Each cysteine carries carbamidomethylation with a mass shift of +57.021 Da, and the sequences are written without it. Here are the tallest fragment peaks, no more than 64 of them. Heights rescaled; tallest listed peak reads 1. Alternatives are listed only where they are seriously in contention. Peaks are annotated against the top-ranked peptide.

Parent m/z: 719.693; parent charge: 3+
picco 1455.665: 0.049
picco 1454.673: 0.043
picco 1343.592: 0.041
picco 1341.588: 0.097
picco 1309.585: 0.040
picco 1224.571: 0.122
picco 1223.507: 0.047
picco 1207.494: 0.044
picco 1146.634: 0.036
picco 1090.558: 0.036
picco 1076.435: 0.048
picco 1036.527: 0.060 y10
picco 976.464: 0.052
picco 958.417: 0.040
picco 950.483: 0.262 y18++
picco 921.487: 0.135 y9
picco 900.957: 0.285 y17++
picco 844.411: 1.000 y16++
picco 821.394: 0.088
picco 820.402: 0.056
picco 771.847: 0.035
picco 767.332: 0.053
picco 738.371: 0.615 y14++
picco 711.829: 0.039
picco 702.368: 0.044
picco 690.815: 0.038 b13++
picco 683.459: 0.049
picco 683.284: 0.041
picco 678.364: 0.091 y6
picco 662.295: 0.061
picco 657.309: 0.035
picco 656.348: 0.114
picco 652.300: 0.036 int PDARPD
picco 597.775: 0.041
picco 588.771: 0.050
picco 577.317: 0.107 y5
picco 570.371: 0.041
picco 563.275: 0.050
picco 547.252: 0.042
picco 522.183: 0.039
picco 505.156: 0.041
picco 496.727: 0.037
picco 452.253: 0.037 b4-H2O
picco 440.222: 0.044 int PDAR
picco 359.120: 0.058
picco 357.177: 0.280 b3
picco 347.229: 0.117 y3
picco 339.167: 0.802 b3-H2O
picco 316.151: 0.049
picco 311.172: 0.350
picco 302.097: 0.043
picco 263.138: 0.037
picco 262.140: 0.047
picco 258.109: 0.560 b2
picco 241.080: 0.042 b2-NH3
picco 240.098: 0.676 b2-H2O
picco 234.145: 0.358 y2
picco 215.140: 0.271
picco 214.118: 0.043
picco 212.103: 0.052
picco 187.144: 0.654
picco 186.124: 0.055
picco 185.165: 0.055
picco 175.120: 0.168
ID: EQVLPDARPDDGSVTTEISK
Probability: 99%
Modifications: none
Chemical formula: C90H149N25O36
Matched intensity: 61%
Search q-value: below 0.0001
Source protein: Uncharacterized protein (Pden_3390, A1B7G9)
Protein positions: 354-373
Protein's organism: Paracoccus denitrificans
Observed mass: 2156.057 Da

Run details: This sample is of Paracoccus denitrificans PD1222 origin. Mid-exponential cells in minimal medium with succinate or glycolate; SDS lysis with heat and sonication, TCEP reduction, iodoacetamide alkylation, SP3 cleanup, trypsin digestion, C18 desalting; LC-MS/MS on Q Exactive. Sample details: strain: PD1222; material: cells; time: mid-exponential phase; extract: SDS lysate, tryptic peptides (SP3). Digestion enzyme: trypsin. The instrument used was Q Exactive.